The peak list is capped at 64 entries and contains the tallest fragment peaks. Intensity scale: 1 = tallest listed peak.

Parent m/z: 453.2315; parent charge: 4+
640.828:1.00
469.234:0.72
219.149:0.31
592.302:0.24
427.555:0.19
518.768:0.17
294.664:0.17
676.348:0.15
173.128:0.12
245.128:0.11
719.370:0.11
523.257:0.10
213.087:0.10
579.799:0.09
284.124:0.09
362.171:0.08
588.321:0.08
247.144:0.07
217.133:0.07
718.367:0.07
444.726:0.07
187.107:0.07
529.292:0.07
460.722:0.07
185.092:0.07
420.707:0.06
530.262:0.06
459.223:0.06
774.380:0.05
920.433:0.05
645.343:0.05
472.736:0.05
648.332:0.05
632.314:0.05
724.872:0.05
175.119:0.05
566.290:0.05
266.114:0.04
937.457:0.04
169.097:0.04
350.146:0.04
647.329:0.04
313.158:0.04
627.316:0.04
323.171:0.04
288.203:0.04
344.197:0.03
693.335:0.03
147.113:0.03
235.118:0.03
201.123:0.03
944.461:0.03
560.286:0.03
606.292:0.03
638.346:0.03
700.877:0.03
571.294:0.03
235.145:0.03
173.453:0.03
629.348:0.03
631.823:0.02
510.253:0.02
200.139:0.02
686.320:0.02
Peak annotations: 640.828 (y10++); 469.234 (y7++); 219.149 (a2); 592.302 (y9++); 427.555 (y10+++); 518.768 (y8++); 294.664 (y4++); 676.348 (y11++); 245.128 (int(PF)); 213.087 (int(DP)); 284.124 (int(DPA)); 362.171 (b3); 588.321 (y4); 247.144 (b2); 217.133 (int(PF-CO)); 460.722 (y7-NH3++); 185.092 (int(DP-CO)); 420.707 (y6++); 530.262 (b5); 459.223 (b4); 774.380 (b7); 920.433 (y7-NH3); 632.314 (y10-NH3++); 724.872 (y12++); 175.119 (y1); 937.457 (y7); 169.097 (int(PA)); 350.146 (int(PHD)); 313.158 (y7+++); 627.316 (b6); 344.197 (int(PFV)); 693.335 (int(PFVPHD)); 235.118 (y5+++); 571.294 (y4-NH3); 631.823 (y10-H2O++); 510.253 (y8-NH3++); 686.320 (y5-NH3)
Candidates: {"FVDPAPFVPHDERQR": "confident, 99%"}
Modified residues: none | Monoisotopic mass: 1808.8958 Da | Precursor error: +0.6 ppm | Intensity explained: 77% | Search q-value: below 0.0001 | From protein: Glutamine-dependent NAD(+) synthetase (nadE, A0ABV2FXY9) | Protein's organism: Enterocloster citroniae | Measured neutral mass: 1808.897 Da | Stretches of unproven order: F1-V2, E12-Q14

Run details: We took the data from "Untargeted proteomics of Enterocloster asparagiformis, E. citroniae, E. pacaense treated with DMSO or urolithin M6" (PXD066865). Sample details: material: cell lysate; treatment: vehicle (DMSO); time: 4 h. The peptides come from proteins digested with trypsin. Mass spectrometer: Orbitrap Fusion.